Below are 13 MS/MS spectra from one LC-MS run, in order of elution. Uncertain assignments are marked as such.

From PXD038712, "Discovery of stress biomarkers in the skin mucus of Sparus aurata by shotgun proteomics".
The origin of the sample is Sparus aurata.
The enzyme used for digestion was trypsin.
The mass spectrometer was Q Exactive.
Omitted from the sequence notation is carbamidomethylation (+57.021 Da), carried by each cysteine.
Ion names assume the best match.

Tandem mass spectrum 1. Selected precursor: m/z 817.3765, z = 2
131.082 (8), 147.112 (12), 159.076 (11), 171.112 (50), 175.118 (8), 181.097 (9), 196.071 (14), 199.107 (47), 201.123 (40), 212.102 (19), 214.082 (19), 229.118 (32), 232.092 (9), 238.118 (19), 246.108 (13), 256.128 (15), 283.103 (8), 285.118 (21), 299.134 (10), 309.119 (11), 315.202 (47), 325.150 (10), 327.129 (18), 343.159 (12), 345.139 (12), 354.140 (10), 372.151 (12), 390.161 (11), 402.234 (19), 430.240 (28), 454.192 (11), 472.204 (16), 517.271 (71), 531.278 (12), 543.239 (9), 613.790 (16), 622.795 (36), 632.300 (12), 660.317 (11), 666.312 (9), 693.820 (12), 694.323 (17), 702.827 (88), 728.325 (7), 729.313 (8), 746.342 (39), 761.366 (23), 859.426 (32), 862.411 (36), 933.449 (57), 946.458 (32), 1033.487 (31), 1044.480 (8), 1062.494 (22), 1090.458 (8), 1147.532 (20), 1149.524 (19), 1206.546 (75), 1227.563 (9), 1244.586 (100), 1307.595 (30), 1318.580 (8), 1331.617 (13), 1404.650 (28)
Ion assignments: 175.118 -> y1+, 430.240 -> y4+, 517.271 -> y5+, 632.300 -> y6+, 746.342 -> y7+, 859.426 -> y8+, 946.458 -> y9+, 1033.487 -> y10+, 1147.532 -> y11+, 1244.586 -> y12+, 622.795 -> y12++, 1331.617 -> y13+, 666.312 -> y13++, 232.092 -> b3+, 390.161 -> b5+, 728.325 -> y7-H2O+, 729.313 -> y7-NH3+, 1227.563 -> y12-NH3+, 613.790 -> y12-H2O++, 214.082 -> b3-H2O+, 285.118 -> b4-H2O+, 372.151 -> b5-H2O+, 238.118 -> internal ASP-H2O, 246.108 -> internal SSA, 256.128 -> internal ASP, 299.134 -> internal SPN, 343.159 -> internal IND
Peptide call: GSSASPNSSINDSPASR
Match probability: 99%
Competing matches: -

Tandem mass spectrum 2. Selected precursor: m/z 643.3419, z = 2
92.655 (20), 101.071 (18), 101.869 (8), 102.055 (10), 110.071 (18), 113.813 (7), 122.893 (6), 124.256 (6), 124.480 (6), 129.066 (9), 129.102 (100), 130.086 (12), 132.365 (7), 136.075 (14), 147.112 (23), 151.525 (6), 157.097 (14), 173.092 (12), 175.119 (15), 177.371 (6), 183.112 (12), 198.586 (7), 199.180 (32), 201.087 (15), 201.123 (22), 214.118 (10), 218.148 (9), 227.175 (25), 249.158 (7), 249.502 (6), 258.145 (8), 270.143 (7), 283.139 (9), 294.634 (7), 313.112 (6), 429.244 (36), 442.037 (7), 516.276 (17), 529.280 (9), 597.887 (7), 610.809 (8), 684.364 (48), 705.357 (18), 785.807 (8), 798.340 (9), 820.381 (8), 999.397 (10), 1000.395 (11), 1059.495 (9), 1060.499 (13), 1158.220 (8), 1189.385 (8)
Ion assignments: 147.112 -> y1+, 218.148 -> y2+, 429.244 -> y5+, 516.276 -> y6+, 684.364 -> y8+, 1059.495 -> y12+, 227.175 -> b2+, 129.102 -> y1-H2O+, 130.086 -> y1-NH3+, 201.123 -> y2-NH3+, 258.145 -> y3-NH3+, 199.180 -> a2+, 283.139 -> internal NPA
Peptide call: LLSSSNPASPGGAK
Match probability: 90%
Competing matches: -

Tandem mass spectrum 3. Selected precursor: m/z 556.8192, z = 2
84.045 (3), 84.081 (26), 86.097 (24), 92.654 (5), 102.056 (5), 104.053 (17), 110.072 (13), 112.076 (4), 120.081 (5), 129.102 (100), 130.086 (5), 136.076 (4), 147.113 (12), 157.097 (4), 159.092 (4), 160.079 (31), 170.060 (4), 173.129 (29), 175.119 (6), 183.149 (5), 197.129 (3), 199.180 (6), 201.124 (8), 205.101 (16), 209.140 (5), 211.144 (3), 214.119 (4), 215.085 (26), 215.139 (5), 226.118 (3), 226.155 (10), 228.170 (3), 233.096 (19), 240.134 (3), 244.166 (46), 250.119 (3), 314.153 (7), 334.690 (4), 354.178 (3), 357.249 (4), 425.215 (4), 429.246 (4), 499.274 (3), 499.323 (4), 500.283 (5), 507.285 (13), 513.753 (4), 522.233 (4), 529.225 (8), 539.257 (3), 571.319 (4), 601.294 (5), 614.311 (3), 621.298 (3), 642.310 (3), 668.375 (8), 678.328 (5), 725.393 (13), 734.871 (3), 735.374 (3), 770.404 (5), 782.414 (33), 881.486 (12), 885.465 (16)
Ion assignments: 147.113 -> y1+, 244.166 -> y2+, 357.249 -> y3+, 499.323 -> y5+, 885.465 -> y9+, 507.285 -> y10++, 228.170 -> b2+, 614.311 -> b6+, 129.102 -> y1-H2O+, 130.086 -> y1-NH3+, 226.155 -> y2-H2O+, 211.144 -> b2-NH3+, 84.081 -> immonium K-NH3, 86.097 -> immonium L/I
Peptide call: VKGDVDAALPK
Match probability: 99%
Competing matches: -

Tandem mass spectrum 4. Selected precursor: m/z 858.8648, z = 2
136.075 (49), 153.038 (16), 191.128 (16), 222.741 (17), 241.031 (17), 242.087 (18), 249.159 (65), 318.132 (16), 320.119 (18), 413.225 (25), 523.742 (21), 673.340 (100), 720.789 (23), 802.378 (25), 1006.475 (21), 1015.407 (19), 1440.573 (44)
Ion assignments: 413.225 -> y3+, 673.340 -> y5+, 802.378 -> y6+, 1006.475 -> y8+, 1440.573 -> y12+, 720.789 -> y12++, 249.159 -> a2+, 136.075 -> immonium Y
Peptide call: YIGGCCGFEPYHTR
Match probability: 90%
Competing matches: -

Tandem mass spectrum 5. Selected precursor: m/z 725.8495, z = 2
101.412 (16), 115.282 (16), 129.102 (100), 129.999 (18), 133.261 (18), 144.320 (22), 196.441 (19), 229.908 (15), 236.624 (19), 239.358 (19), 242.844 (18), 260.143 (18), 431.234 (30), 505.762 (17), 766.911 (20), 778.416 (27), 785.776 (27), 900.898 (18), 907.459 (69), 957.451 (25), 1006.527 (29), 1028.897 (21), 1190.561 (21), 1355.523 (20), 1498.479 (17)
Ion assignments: 431.234 -> y4+, 778.416 -> y7+, 907.459 -> y8+, 1006.527 -> y9+, 1190.561 -> y11-H2O+
Peptide call: AGNDSVEAYIAGQR
Match probability: 90%
Competing matches: -

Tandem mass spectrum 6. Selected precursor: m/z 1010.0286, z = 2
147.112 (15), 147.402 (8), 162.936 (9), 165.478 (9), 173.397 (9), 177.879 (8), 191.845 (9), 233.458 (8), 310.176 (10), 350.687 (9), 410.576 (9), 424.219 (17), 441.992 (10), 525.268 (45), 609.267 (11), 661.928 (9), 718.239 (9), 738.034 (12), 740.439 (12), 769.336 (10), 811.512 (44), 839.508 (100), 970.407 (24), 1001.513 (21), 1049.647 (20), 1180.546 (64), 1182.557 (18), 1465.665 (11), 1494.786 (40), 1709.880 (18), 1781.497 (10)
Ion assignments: 147.112 -> y1+, 310.176 -> y2+, 424.219 -> y4+, 525.268 -> y5+, 769.336 -> y7+, 970.407 -> y10+, 1180.546 -> y12+, 740.439 -> b8+, 839.508 -> b9+, 1049.647 -> b11+, 1494.786 -> b16+, 1709.880 -> b19+, 811.512 -> a9+, 1001.513 -> p-NH3++
Peptide call: RVLSGGGLVPIGGSEDTGGYK
Match probability: 90%
Competing matches: -

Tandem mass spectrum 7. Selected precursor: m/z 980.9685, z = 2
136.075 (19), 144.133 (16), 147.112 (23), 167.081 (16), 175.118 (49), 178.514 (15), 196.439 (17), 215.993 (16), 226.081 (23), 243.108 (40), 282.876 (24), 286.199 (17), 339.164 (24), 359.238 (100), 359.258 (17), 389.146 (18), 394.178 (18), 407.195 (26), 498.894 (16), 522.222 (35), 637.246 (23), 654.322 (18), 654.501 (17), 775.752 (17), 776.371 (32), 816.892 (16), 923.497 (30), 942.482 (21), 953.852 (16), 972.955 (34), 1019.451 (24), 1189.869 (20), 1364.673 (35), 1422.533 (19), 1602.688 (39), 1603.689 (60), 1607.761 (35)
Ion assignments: 175.118 -> y1+, 359.238 -> y3+, 776.371 -> y7+, 1019.451 -> y9+, 942.482 -> b8+, 1602.688 -> b14+, 389.146 -> internal CDL, 1603.689 -> b14+ isotope
Peptide call: [-17.0265]-QRFTGQQINEAACDLAR
Match probability: 90%
Competing matches: -

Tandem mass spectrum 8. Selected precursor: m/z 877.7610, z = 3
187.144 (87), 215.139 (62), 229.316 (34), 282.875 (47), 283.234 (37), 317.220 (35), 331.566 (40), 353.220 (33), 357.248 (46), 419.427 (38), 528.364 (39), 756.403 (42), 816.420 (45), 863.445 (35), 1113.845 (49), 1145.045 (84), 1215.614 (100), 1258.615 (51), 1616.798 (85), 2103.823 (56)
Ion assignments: 756.403 -> y6+, 1215.614 -> y10+, 1616.798 -> y14+, 1145.045 -> y20++, 215.139 -> b2+, 187.144 -> a2+
Peptide call: TLQPGQMCVSGKEPAQYYTLFGR
Match probability: 60%
Competing matches: -

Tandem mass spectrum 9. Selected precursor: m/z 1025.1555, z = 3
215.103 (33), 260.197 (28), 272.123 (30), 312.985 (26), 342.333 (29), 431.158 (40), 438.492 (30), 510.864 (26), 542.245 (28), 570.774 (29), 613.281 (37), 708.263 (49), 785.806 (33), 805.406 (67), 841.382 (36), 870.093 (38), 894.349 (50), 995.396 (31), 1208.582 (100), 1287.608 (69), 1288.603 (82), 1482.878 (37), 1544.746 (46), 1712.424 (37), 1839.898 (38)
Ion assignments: 260.197 -> y2+, 805.406 -> y7+, 1544.746 -> y14+, 1208.582 -> y22++, 272.123 -> b3+, 613.281 -> internal PTIEGD
Peptide call: GDVDASLPTIEGDMKGPEVDIEGPEFDIK
Match probability: 60%
Competing matches: -

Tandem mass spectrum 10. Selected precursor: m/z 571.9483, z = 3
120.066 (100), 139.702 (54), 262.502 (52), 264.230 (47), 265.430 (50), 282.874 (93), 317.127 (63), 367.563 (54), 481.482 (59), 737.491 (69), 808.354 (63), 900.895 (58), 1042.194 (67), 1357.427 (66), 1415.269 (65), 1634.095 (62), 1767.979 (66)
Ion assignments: 120.066 -> y1+, 317.127 -> b3+
Peptide call: NMAMLVEQQAHDILT
Match probability: 60%
Competing matches: -

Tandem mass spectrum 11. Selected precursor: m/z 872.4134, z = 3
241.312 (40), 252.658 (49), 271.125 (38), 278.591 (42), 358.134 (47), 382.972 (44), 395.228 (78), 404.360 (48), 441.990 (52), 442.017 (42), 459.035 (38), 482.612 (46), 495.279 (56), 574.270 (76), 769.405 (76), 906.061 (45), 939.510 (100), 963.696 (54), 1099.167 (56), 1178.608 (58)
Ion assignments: 395.228 -> y3+, 769.405 -> y7+, 939.510 -> y9+, 1178.608 -> y11-NH3+, 358.134 -> internal NNE
Peptide call: TEEEAFAWNNEVQQGLSSSIFTK
Match probability: 60%
Competing matches: -

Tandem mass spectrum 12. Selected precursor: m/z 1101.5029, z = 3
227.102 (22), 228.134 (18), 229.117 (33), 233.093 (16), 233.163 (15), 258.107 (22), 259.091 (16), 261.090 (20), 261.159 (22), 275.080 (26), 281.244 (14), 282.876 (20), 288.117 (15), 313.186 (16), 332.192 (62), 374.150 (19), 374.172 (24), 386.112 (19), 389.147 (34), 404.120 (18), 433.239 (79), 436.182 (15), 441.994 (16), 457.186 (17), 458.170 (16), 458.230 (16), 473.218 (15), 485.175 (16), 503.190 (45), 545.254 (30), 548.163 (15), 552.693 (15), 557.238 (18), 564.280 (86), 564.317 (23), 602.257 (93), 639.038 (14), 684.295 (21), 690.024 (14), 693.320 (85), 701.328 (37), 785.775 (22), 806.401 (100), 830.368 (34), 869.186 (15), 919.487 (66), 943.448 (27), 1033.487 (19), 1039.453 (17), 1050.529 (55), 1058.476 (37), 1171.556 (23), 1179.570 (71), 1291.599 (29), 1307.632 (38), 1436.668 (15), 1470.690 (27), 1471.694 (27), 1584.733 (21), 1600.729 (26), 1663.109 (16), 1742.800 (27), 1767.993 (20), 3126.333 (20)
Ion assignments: 332.192 -> y3+, 433.239 -> y4+, 564.280 -> y5+, 693.320 -> y6+, 806.401 -> y7+, 919.487 -> y8+, 1050.529 -> y9+, 1179.570 -> y10+, 1307.632 -> y11+, 1470.690 -> y12+, 1584.733 -> y13+, 1742.800 -> y15+, 229.117 -> b2+, 389.147 -> b3+, 503.190 -> b4+, 602.257 -> b5+, 701.328 -> b6+, 830.368 -> b7+, 943.448 -> b8+, 1058.476 -> b9+, 1171.556 -> b10+, 485.175 -> b4-H2O+, 684.295 -> b6-NH3+, 233.093 -> internal MT, 258.107 -> internal QE, 259.091 -> internal EE, 261.090 -> internal ME, 275.080 -> internal CN, 288.117 -> internal EGT, 313.186 -> internal NVV, 374.150 -> internal CNV, 374.172 -> internal LME, 386.112 -> internal ECN-H2O, 404.120 -> internal ECN, 436.182 -> internal GTNY, 473.218 -> internal CNVV, 1471.694 -> y12+ isotope
Peptide call: VECNVVELDLMEEGTNYQEMLLEMTGQK
Match probability: 99%
Competing matches: -

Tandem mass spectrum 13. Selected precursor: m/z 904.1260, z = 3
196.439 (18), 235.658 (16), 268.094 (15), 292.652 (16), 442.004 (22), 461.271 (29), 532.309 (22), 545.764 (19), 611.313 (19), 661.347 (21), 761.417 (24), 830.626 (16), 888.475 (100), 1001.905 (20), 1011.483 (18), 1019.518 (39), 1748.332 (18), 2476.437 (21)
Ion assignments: 461.271 -> y4+, 532.309 -> y5+, 888.475 -> y9+, 1019.518 -> y10+
Peptide call: GPGTSFEFALTIVEELMGAEVASQVK
Match probability: 60%
Competing matches: -